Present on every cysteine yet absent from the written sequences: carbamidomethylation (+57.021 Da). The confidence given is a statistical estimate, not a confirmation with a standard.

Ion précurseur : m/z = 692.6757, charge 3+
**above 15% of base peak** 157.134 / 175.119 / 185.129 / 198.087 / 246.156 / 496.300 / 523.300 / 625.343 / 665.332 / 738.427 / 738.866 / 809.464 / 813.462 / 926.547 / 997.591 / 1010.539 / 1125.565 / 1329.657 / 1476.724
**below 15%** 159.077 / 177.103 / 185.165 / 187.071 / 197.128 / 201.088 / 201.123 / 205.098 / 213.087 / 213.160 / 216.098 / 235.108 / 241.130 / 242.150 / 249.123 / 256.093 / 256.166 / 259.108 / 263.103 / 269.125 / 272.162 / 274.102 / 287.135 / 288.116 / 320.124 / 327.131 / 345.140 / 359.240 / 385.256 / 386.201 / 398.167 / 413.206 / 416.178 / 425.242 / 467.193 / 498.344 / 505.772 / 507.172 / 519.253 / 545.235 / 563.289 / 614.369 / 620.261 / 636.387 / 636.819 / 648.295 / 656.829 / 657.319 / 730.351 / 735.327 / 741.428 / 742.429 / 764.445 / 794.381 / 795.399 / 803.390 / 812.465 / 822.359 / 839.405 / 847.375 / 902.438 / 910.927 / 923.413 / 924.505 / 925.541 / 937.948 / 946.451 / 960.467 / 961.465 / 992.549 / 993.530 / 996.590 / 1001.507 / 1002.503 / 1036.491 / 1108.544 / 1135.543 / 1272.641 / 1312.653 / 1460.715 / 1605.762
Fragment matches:
175.12,y1 +R
246.16,y2 +A
359.24,y3 +L
496.30,y4 +H
625.34,y5 +E
738.43,y6 +L
809.46,y7 +A
1010.54,y9 +SN
505.77,y9++
1125.57,y10 +D
563.29,y10++
1272.64,y11 +F
636.82,y11++
1329.66,y12 +G
665.33,y12++
1476.72,y13 +F
738.87,y13++
1605.76,y14 +E
803.39,y14++
910.93,y17++ +GSA
946.45,y18++ +A
185.13,b2 +AI
256.17,b3 +A
1108.54,y10-NH3
730.35,y13-NH3++
794.38,y14-H2O++
157.13,a2
159.08,internal SA
177.10,internal FG-CO
198.09,internal AGS-H2O
201.09,internal AE
205.10,internal FG
216.10,internal AGS
235.11,internal FD-CO
242.15,internal IAG
263.10,internal FD
287.14,internal AGSA
320.12,internal GFD
345.14,internal GSAE
386.20,internal SNAL
467.19,internal FGFD
Call: AIAGSAEFGFDSNALEHLAR
Match confidence: 0.99
Monoisotopic mass: 2075.0072 Da
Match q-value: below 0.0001
Species: Frankia alni

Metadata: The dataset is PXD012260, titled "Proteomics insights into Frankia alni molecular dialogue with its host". Organism: Frankia alni ACN14a. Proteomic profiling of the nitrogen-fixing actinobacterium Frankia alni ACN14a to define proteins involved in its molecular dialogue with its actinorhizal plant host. Conditions of this sample: strain: ACN14a. The proteins underwent trypsin digestion. These spectra were measured on Q Exactive.